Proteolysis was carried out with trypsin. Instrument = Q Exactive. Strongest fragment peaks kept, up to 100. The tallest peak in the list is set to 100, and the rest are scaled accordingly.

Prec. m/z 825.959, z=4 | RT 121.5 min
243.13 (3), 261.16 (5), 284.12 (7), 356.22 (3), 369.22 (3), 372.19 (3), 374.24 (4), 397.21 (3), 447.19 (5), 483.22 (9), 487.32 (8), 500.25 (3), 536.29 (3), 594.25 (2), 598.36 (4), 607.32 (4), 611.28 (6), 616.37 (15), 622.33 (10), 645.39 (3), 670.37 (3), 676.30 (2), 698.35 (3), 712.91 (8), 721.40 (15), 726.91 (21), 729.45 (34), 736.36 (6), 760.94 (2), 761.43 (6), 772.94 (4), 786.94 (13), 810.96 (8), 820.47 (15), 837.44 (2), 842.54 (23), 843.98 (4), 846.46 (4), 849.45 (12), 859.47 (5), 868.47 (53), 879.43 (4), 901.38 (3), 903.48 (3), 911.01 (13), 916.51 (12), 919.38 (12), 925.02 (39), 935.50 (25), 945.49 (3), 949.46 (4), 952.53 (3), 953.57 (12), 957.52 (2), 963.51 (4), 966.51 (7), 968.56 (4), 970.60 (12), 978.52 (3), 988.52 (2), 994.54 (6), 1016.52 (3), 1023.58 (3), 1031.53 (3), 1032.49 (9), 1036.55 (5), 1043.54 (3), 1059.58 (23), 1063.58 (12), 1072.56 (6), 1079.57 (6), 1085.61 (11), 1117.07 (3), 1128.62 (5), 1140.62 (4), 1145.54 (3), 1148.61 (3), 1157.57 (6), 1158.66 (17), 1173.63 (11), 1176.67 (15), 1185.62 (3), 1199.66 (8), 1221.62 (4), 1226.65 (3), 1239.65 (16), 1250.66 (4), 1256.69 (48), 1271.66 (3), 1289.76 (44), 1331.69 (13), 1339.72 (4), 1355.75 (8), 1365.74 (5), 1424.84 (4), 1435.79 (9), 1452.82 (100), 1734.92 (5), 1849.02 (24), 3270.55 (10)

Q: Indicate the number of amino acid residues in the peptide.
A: The peptide is 30 residues long.

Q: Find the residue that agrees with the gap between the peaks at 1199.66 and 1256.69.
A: The residue mass of glycine (G) is 57.02, which matches the gap of 57.03.

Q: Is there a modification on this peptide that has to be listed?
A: No modification to report.

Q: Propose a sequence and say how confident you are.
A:
1. TNGVIHVVDKLLYPADIPVGNDQLLELLNK, very strong

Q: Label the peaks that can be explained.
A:
* 261.16 = y2
* 374.24 = y3
* 487.32 = y4
* 616.37 = y5
* 729.45 = y6
* 842.54 = y7
* 970.60 = y8
* 1085.61 = y9
* 1199.66 = y10
* 1256.69 = y11
* 1355.75 = y12
* 372.19 = b4
* 622.33 = b6
* 721.40 = b7
* 820.47 = b8
* 935.50 = b9
* 1063.58 = b10
* 1176.67 = b11
* 1289.76 = b12
* 645.39 = b12^2
* 1452.82 = b13
* 726.91 = b13^2
* 810.96 = b15^2
* 868.47 = b16^2
* 1849.02 = b17
* 925.02 = b17^2
* 598.36 = y5-18
* 356.22 = y6-18^2
* 953.57 = y8-17
* 1239.65 = y11-17
* 1734.92 = y16-17
* 1158.66 = b11-18
* 1435.79 = b13-17
* 859.47 = b16-18^2
* 916.51 = b17-17^2
* 1424.84 = a13
* 243.13 = internal LE
* 284.12 = internal PAD
* 397.21 = internal PADI
* 447.19 = internal YPAD
* 483.22 = internal PVGND
* 611.28 = internal PVGNDQ